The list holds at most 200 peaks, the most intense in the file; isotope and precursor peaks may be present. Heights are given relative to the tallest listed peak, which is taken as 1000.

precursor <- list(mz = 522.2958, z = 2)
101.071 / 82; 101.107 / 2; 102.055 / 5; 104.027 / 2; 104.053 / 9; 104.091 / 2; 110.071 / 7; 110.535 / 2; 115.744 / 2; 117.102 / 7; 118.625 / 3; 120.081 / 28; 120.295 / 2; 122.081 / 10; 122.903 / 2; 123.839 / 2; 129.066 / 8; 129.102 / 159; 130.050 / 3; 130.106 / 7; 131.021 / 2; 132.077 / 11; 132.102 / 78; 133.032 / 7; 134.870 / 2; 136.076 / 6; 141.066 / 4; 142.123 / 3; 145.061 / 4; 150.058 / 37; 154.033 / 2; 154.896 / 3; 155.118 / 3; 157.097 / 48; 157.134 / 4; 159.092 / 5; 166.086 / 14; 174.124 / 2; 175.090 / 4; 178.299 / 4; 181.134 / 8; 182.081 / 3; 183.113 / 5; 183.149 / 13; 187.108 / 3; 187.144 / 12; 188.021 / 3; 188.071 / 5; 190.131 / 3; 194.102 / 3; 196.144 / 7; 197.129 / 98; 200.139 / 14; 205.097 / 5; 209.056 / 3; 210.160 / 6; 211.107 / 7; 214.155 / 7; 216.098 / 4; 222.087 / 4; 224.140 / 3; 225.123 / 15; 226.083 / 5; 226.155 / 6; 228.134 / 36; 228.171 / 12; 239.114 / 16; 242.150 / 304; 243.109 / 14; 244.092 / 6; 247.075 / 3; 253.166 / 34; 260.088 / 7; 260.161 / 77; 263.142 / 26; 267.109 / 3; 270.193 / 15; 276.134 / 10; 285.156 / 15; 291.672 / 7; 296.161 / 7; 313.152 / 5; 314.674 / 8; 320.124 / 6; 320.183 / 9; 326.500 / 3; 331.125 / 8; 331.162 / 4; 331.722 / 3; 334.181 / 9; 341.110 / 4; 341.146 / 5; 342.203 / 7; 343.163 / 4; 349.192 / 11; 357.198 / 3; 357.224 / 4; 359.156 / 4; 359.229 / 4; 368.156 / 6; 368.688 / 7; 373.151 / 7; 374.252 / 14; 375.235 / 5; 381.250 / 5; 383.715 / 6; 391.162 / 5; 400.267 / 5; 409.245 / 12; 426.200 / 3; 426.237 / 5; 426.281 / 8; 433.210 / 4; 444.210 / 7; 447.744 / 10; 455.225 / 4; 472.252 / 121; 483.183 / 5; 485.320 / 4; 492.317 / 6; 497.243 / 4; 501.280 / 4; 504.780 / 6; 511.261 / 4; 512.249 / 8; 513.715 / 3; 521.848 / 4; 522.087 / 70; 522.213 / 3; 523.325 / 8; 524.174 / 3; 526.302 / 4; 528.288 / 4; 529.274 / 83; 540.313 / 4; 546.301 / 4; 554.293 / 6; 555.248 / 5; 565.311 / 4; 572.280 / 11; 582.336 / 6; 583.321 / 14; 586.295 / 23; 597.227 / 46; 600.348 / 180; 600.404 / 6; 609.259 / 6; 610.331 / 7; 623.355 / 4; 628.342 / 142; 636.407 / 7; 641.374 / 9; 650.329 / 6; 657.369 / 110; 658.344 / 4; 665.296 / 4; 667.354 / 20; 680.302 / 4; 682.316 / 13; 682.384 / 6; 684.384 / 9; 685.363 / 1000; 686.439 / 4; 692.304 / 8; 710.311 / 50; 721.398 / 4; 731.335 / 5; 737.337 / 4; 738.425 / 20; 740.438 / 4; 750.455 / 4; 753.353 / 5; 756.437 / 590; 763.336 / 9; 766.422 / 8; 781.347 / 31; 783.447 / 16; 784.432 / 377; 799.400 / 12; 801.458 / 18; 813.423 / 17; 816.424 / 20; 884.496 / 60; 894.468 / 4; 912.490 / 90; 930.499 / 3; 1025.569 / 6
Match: LRSDGVGVQL - secure
Formula: C44H78N14O15; Calculated mass: 1042.5771 Da; From protein: Large ribosomal subunit protein uL16 (rpl-10L, Q09533); Protein positions: 190-199; Organism: Caenorhabditis elegans; Specificity: one end was not made by the enzyme; Stretches of unproven order: none
Assigned peaks: Imm-Q at 101.071 | internal GV-CO at 129.102 | internal GV-CO isotope at 130.106 | y1 at 132.102 | internal GV at 157.097 | internal VQ-CO at 200.139 | internal VQ at 228.134 | y2-H2O at 242.150 | b2-NH3 at 253.166 | internal SDG at 260.088 | y2 at 260.161 | b2 at 270.193 | internal GVQ at 285.156 | b6^2 at 314.674 | b7-H2O^2 at 334.181 | y3-NH3 at 342.203 | b3 at 357.224 | internal SDGV at 359.156 | y3 at 359.229 | b8-H2O^2 at 383.715 | b9-H2O^2 at 447.744 | b4-NH3 at 455.225 | b4 at 472.252 | a5 at 501.280 | b5-H2O at 511.261 | b5-NH3 at 512.249 | b5 at 529.274 | a6 at 600.348 | b6-H2O at 610.331 | b6 at 628.342 | a7 at 657.369 | b7-H2O at 667.354 | b7 at 685.363 | a8 at 756.437 | b8-H2O at 766.422 | b8 at 784.432 | a9 at 884.496 | b9 at 912.490 | y9 at 930.499

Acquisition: The analysed material came from Caenorhabditis elegans. Sample conditions: strain: syp-4::ha(ie29); gfp::cosa-1(meIs8); genotype: HA-tagged SYP-4, GFP-tagged COSA-1; material: meiotic nuclei from germline; time: young adult (48 hours after L1); medium: peptone-enriched nematode growth medium with E. coli OP50; treatment: bait: anti-HA antibody (SYP-4::HA); extract: anti-HA immunoprecipitation, in-gel digestion. The protease here was chymotrypsin.